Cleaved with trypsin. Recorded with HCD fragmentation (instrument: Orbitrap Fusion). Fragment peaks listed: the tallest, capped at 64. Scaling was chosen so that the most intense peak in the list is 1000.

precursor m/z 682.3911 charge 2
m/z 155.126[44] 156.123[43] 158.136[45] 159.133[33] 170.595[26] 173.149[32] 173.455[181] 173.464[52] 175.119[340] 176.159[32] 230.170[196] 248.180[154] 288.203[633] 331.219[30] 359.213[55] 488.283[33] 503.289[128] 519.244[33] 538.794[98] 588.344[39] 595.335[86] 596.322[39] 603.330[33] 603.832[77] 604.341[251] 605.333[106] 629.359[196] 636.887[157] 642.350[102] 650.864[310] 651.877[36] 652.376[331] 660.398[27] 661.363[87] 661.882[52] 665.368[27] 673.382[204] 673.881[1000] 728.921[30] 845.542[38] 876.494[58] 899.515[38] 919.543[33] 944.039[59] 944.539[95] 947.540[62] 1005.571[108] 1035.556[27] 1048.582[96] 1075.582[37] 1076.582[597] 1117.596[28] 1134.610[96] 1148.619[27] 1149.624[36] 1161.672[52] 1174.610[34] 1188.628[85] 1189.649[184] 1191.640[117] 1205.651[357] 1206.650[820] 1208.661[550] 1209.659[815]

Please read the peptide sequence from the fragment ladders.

A precursor at m/z 682.3911 with charge 2+ means a neutral mass of 1362.768 Da.

y-ion ladder, read starting at the C-terminus, from H2O plus a proton (19.018):
y1 175.119: +156.101 = R
y2 288.203: +113.084 = L/I
y4 488.283: +200.080 = possibly A + E (order not shown)
y5 845.542: +357.259 = K(+229.16)
y6 1005.571: +160.029 = C(+57.02)
Delta (MH+ - last y): 358.20 = E with the terminal +229.16

b-ion series, N-terminus onward, starting at 1.007 (a proton):
b1 359.213: +358.206 = E with the terminal +229.16
b2 519.244: +160.031 = C(+57.02)
b3 876.494: +357.250 = K(+229.16)
b4 947.540: +71.046 = A
b5 1076.582: +129.042 = E
What remains between the final b ion and the whole peptide (MH+, less water)? 269.18 = possibly L/I + R (order not shown)

The peptide (+229.16)-EC(+57.02)K(+229.16)AELR is the match, with a theoretical mass of 1362.770 Da. These steps cannot tell L from I.

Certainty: 0.99
Fragment matches: 175.119 (y1) | 230.170 (cleaved tag) | 288.203 (y2) | 331.219 (a1) | 359.213 (b1) | 488.283 (y4) | 503.289 (y6 2+) | 519.244 (b2) | 538.794 (b5 2+) | 595.335 (b6 2+) | 673.382 (p-H2O 2+) | 673.881 (p-NH3 2+) | 845.542 (y5) | 876.494 (b3) | 919.543 (a4) | 947.540 (b4) | 1005.571 (y6) | 1048.582 (a5) | 1076.582 (b5)